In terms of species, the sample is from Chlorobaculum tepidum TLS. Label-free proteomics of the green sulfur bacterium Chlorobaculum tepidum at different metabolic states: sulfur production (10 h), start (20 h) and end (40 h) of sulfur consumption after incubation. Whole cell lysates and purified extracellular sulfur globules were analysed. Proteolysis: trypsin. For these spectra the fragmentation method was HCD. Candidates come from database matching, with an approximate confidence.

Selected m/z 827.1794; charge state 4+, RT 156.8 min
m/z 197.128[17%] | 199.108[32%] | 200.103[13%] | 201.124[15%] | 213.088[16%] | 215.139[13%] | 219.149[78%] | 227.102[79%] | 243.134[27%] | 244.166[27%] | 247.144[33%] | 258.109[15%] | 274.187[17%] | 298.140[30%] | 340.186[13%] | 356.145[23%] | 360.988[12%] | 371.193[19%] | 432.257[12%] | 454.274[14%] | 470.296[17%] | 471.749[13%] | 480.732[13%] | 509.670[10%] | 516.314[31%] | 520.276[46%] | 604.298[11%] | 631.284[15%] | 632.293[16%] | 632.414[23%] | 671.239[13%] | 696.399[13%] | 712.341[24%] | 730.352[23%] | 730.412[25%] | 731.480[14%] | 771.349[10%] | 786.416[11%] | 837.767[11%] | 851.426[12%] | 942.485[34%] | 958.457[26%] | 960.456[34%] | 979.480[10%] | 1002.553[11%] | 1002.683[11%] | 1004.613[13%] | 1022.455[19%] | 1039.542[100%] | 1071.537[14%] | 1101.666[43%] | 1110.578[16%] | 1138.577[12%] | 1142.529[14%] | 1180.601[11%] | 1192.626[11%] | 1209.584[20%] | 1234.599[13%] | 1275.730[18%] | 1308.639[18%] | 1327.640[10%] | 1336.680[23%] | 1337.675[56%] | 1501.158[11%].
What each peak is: y2 +PK = 244.166; y5 +LFK = 632.414; y6 +V = 731.480; y9 +TTA = 1004.613; y10 +P = 1101.666; y12 +SS = 1275.730; b2 +FV = 247.144; b12 = 1327.640; b11-H2O = 1180.601; a2 = 219.149; int. VEAA = 371.193
Matches: {"FVEAALSHIETEQVSIEM(ox)SSPTTAVLFKPK": "90%"}
Chemical formula: C148H237N35O48S; Theoretical neutral mass: 3304.6901 Da; Backbone bonds with an ion: 8 of 29; From protein: Beta sliding clamp (dnaN, Q8KGG7); Species: Chlorobaculum tepidum; Neutral mass: 3304.688 Da; Order taken from the database: F1-V2, E3-E12, Q13-M18, T22-A24, L26-K28, P29-K30